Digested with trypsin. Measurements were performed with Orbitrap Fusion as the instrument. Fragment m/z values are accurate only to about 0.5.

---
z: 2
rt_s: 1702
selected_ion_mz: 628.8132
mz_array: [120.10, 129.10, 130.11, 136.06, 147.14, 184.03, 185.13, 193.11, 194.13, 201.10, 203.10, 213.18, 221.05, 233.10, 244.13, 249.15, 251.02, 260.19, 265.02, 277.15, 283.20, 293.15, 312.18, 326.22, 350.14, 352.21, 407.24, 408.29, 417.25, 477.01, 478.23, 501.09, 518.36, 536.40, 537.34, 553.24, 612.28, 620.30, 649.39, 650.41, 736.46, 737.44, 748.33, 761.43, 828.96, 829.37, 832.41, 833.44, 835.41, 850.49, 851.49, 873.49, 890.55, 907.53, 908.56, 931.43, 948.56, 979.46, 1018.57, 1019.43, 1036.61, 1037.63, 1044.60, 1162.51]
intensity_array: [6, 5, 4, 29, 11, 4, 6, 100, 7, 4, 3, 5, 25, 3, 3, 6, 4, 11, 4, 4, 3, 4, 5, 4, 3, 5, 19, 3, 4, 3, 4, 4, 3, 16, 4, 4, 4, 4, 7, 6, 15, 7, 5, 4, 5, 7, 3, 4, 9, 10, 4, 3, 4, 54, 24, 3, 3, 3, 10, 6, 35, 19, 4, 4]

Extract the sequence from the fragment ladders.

The precursor is at m/z 628.8132, its charge is 2+, and its neutral mass is 1255.612 Da.

y ladder (C-terminus first), start = water + proton (19.018):
y1 147.14: +128.12 = K/Q
y2 260.19: +113.05 = L/I
y4 536.40: +276.21 = tentatively E + F, or E + M(+15.99), or L/I + Y, order unknown
y5 649.39: +112.99 = L/I
y6 736.46: +87.07 = S
y7 850.49: +114.03 = N
y8 907.53: +57.04 = G
y9 1036.61: +129.08 = E
Difference between MH+ and the last y ion: 220.01 = tentatively G + Y, order unknown

b-ion ladder, read starting at the N-terminus, from a single proton (1.007):
b2 221.05: +220.04 = tentatively G + Y, order unknown
b3 350.14: +129.09 = E

Partial sequence: <gap 220.04>EGNSL<gap 276.21>L(K/Q). Leu and Ile weigh the same, so both are written L.

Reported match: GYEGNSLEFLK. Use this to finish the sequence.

The gap of 220.04 is GY, calculated 220.085.
The gap of 276.21 is EF, calculated 276.111.
Its calculated mass is 1255.608 Da, and the precursor gives 1255.612.

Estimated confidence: 99%
What each peak is: 193.11 is a2, 907.53 is y8, 1036.61 is y9, 136.06 is immonium Y, 221.05 is b2, 908.56 is y8 iso1, 1037.63 is y9 iso1, 407.24 is b4 or y3, 536.40 is y4, 736.46 is y6, 147.14 is y1, 260.19 is y2, 1018.57 is y9-18, 850.49 is y7, 737.44 is y6 iso1, 649.39 is y5, 1019.43 is y9-18 iso1, 120.10 is immonium F, 129.10 is y1-18, 537.34 is y4 iso1, 890.55 is y8-17, 851.49 is y7 iso1, 518.36 is y4-18, 350.14 is b3, 203.10 is b2-18, 979.46 is b9-18